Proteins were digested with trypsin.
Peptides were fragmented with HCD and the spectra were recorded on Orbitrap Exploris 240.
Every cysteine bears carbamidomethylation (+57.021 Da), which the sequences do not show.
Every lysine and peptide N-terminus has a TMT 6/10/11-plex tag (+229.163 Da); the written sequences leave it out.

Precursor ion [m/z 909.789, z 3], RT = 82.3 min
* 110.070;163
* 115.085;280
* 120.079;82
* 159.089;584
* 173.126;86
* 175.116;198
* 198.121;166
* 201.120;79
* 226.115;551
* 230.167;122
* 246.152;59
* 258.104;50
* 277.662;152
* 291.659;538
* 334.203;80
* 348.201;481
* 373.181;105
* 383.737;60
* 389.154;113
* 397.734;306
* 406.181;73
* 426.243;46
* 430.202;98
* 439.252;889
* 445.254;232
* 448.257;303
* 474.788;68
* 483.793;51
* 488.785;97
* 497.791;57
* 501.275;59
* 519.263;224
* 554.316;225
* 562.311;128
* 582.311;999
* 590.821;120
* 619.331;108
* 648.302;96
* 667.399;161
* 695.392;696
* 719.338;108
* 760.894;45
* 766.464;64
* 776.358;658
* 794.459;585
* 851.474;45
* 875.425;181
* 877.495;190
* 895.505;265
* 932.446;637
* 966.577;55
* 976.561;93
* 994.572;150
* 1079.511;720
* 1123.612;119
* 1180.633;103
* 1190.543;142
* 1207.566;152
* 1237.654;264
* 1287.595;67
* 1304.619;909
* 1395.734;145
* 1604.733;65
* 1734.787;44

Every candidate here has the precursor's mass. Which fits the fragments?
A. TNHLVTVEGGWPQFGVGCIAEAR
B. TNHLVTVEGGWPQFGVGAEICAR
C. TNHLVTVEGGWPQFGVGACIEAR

Option B: TNHLVTVEGGWPQFGVGAEICAR. Series b and y, matched ions: 28 for A, 31 for B and 29 for C.

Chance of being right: 99%
Fragment annotation: 175.116 = y1, 246.152 = y2, 406.181 = y3, 519.263 = y4, 648.302 = y5, 719.338 = y6, 776.358 = y7, 875.425 = y8, 932.446 = y9, 1079.511 = y10, 1207.566 = y11, 1304.619 = y12, 1604.733 = y15, 445.254 = b2, 582.311 = b3, 291.659 = b3++, 695.392 = b4, 348.201 = b4++, 794.459 = b5, 397.734 = b5++, 895.505 = b6, 448.257 = b6++, 994.572 = b7, 497.791 = b7++, 1123.612 = b8, 562.311 = b8++, 1180.633 = b9, 590.821 = b9++, 1237.654 = b10, 619.331 = b10++, 760.894 = b12++, 389.154 = y3-NH3, 1190.543 = y11-NH3, 1287.595 = y12-NH3, 877.495 = b6-H2O, 439.252 = b6-H2O++, 976.561 = b7-H2O, 488.785 = b7-H2O++, 554.316 = a3, 667.399 = a4, 766.464 = a5, 966.577 = a7, 173.126 = internal VT-CO, 198.121 = internal PQ-CO, 201.120 = internal VT, 226.115 = internal PQ, 258.104 = internal GAE, 373.181 = internal PQF, 430.202 = internal PQFG, 110.070 = imm H, 120.079 = imm F, 159.089 = imm W, 230.167 = intact tag